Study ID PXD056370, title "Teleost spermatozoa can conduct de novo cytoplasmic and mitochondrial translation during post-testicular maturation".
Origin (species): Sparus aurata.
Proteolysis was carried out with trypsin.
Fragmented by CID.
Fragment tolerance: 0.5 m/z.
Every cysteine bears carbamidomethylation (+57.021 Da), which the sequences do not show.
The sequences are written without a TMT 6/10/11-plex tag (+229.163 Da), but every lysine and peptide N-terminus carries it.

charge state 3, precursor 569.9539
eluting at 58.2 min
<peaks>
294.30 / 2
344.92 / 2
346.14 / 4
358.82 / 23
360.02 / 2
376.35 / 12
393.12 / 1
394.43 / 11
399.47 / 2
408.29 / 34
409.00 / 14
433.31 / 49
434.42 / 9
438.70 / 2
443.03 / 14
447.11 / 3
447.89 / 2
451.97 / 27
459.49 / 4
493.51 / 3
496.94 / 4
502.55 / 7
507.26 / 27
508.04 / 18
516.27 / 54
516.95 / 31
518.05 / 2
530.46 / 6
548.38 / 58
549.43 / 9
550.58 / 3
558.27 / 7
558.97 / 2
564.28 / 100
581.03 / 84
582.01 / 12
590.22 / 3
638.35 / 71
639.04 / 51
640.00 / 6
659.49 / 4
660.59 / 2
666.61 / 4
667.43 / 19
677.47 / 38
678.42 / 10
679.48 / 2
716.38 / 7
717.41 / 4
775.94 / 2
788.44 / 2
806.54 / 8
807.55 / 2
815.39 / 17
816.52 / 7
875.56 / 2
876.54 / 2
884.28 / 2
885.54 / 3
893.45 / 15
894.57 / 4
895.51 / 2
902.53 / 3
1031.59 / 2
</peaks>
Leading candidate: YHGEVSEEDGK [near certain]
Theoretical neutral mass: 1706.8517 Da | Explained intensity: 74% | Cleavages seen: 7 of 10 | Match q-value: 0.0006 | Source protein: Glyceraldehyde-3-phosphate dehydrogenase (GAPDHS, A0A671WFH9) | Residues the ladder does not order: Y1-E4
Labelled peaks: b4^2 at 358.82; y1 at 376.35; b5^2 at 408.29; y2 at 433.31; y2 13C at 434.42; b6-18^2 at 443.03; b6^2 at 451.97; y7^2 at 496.94; b7-18^2 at 507.26; b7^2 at 516.27; y3 at 548.38; y3 13C at 549.43; precursor-18^3 at 564.28; b8^2 at 581.03; b9^2 at 638.35; y4 at 677.47; y4 13C at 678.42; b4 at 716.38; b4 13C at 717.41; y5-18 at 788.44; y5 at 806.54; y5 13C at 807.55; b5 at 815.39; b5 13C at 816.52; y6 at 893.45; y6 13C at 894.57; b6 at 902.53; b7 at 1031.59